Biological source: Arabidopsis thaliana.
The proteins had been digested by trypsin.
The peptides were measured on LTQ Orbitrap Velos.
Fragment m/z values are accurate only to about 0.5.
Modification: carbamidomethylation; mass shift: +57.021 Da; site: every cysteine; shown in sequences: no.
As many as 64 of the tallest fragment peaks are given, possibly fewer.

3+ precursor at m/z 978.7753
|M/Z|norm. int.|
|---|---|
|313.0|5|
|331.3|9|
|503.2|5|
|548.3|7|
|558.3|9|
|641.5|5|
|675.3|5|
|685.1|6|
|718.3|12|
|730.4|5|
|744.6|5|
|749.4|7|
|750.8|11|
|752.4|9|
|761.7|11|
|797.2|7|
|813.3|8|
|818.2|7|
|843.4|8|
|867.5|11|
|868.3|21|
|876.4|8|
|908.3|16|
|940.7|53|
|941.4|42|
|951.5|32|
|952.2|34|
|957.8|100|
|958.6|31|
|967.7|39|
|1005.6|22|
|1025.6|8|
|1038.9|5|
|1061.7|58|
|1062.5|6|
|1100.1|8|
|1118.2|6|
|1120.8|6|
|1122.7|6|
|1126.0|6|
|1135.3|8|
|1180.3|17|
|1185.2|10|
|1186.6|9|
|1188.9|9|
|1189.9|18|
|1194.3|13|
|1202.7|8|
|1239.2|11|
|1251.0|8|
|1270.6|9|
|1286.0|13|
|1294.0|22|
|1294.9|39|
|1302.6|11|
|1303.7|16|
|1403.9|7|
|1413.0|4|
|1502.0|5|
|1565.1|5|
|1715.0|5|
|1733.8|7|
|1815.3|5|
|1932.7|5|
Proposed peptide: N(deam)GNM(ox)NHKPQYPHSYEDFKGDVQPSK, likely, 75%; alternatively NGN(deam)M(ox)NHKPQYPHSYEDFKGDVQPSK, long shot, 15%; alternatively NGNM(ox)N(deam)HKPQYPHSYEDFKGDVQPSK, long shot, 5%
Too few site-determining ions to place the modification firmly.
Marked peaks for the leading candidate: 331.3 -> y3, 558.3 -> y5, 730.4 -> y7, 1005.6 -> y9, 503.2 -> y9++, 1120.8 -> y10, 1733.8 -> y15, 867.5 -> y15++, 1061.7 -> y18++, 1126.0 -> y19++, 1194.3 -> y20++, 1251.0 -> y21++, 940.7 -> y24+++, 548.3 -> b5, 685.1 -> b6, 813.3 -> b7, 718.3 -> b12++, 761.7 -> b13++, 843.4 -> b14++, 908.3 -> b15++, 1038.9 -> b17++, 1188.9 -> b20++, 1302.6 -> b22++, 1185.2 -> y20-H2O++, 1122.7 -> b19-H2O++, 1180.3 -> b20-H2O++, 1270.6 -> a11, 750.8 -> y13++ or y19+++, 1294.0 -> b22-H2O++ or b22-NH3++